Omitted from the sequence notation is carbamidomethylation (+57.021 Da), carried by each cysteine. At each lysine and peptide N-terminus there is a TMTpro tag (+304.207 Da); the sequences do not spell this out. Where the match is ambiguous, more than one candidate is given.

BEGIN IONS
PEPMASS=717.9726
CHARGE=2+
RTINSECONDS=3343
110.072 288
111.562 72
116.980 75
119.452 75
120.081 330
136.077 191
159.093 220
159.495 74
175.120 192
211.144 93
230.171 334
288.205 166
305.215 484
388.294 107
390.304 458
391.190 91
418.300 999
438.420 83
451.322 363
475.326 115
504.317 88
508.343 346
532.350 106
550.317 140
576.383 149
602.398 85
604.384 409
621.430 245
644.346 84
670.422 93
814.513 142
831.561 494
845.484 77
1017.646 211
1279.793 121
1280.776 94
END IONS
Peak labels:
b1 418.300
y5 831.561
tag ion 305.215
a1 390.304
b2 604.384
y1 451.322
y2 508.343
y3 621.430
immonium W 159.093
y6 1017.646
a2 576.383
b4 814.513
int. PL 211.144
Proposed sequence: LWPLLGK
ID confidence: 0.98
Elemental formula: C58[13C]14H117N11[15N]4O14 | Theoretical neutral mass: 1433.9256 Da | Share of listed intensity explained: 60% | Bond coverage: 5 of 6 | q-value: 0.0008 | Precursor neutral mass: 1433.931 Da | Order taken from the database: P3-L4

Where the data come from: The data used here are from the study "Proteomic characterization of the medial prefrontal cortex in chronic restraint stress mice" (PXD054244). This one is from Mus musculus. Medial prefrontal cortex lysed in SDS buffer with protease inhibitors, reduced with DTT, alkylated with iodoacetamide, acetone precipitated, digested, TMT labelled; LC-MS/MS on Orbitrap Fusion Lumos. Digestion: trypsin. MS instrument: Orbitrap Fusion Lumos.